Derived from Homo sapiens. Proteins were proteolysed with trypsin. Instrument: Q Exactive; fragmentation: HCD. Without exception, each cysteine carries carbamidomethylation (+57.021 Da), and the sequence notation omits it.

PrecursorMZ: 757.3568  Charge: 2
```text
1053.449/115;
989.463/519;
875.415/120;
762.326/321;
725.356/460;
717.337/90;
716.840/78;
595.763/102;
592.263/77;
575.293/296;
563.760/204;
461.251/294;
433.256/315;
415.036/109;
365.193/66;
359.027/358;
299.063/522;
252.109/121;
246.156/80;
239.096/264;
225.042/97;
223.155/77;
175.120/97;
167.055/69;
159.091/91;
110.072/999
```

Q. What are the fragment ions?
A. 175.120 y1 +R, 246.156 y2 +A, 592.263 y4 +WC, 1053.449 y8, 595.763 y9(2+) +H, 461.251 b4, 575.293 b5 +N, 875.415 y7-CH4SO, 989.463 y8-CH4SO, 563.760 y9-CH4SO(2+), 433.256 a4, 725.356 precursor-CH4SO(2+), 365.193 internal LHN, 110.072 imm(H), 159.091 imm(W)

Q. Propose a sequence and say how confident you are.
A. (-17.03)-QVLHNLSM(+15.99)WCAR
P(correct): 99%

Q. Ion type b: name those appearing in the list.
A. b4 and b5.